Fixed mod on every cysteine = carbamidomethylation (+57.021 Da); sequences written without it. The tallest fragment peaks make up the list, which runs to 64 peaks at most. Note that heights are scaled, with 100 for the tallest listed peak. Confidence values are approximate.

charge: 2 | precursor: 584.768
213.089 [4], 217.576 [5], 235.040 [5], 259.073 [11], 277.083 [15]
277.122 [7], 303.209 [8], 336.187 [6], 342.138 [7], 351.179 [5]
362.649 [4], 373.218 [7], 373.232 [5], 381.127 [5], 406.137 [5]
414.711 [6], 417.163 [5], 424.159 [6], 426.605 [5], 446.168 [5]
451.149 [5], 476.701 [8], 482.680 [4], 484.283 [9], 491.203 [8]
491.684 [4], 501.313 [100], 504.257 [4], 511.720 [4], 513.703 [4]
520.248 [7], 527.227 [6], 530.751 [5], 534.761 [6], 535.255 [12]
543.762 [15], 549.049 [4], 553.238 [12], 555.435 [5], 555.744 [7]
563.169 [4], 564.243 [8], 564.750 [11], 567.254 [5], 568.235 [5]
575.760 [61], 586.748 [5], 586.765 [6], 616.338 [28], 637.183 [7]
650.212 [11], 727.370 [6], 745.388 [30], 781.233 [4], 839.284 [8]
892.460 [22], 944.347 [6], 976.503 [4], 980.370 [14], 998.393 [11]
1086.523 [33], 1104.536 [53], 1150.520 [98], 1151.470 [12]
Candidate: EM(ox)FEDPTRK
Estimated confidence: 99%
PTMs: oxidation on M2
Monoisotopic mass: 1167.5230 Da
Share of listed intensity explained: 41%
Backbone bonds with an ion: 7 of 8
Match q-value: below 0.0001
Protein's organism: Caulobacter vibrioides
Order not shown by the fragments: P6-T7
Fragment assignments: 213.089 -> b2-CH4SO, 259.073 -> b2-H2O, 277.083 -> b2, 303.209 -> y2, 406.137 -> b3-H2O, 424.159 -> b3, 484.283 -> y4-NH3, 501.313 -> y4, 511.720 -> b8++, 520.248 -> y8++, 575.760 -> parent-H2O++, 616.338 -> y5, 650.212 -> b5-H2O, 727.370 -> y6-H2O, 745.388 -> y6, 892.460 -> y7

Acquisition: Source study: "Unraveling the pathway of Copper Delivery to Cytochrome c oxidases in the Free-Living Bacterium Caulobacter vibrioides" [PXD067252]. The material is from Caulobacter vibrioides NA1000. The sample: strain: NA1000; material: whole cells. The proteins underwent trypsin digestion. Spectrometer: timsTOF Pro.